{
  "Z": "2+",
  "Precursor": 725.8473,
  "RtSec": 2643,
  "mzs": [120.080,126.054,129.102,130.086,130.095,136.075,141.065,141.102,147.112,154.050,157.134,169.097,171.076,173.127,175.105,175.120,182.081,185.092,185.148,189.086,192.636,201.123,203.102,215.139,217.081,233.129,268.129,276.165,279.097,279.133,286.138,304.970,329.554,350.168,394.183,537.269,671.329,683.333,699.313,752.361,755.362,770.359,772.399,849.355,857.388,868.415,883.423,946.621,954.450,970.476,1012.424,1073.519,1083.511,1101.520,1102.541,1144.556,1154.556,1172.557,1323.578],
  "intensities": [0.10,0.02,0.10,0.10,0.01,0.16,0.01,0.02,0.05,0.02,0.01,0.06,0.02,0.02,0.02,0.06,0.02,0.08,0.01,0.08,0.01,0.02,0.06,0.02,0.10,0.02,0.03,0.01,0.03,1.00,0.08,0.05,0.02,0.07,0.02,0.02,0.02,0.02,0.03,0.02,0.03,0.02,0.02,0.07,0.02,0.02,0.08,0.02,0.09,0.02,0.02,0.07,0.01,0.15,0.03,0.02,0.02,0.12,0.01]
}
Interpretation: TTTVSGAHQAFAPY (prob. 0.99)
Chemical formula: C65H95N17O21
Monoisotopic mass: 1449.6888 Da
Protein match: Probable E3 ubiquitin-protein ligase DTX2 (Dtx2, Q8R3P2)
Location: 233-246
Order not fixed by the main ion series: T3-H8
Peaks accounted for:
y_1+ 182.081
y_2+ 279.133
y_3+ 350.168
b_2+ 203.102
b_8+ 755.362
b_9+ 883.423
b_10+ 954.450
b_11+ 1101.520
b_12+ 1172.557
b_2-H2O+ 185.092
b_3-H2O+ 286.138
b_11-H2O+ 1083.511
b_12-H2O+ 1154.556
a_2+ 175.105
internal-AP-CO 141.102
internal-AP 169.097
internal-TV-CO 173.127
internal-TV 201.123
internal-GAHQ 394.183
immonium F 120.080
immonium Y 136.075

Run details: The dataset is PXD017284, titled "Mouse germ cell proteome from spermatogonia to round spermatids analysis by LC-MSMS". The sample was sourced from Mus musculus. Conditions of this sample: material: male germ cells; fraction: fraction 2. The proteins were cleaved with trypsin. Instrument = Q Exactive HF; fragmentation = HCD.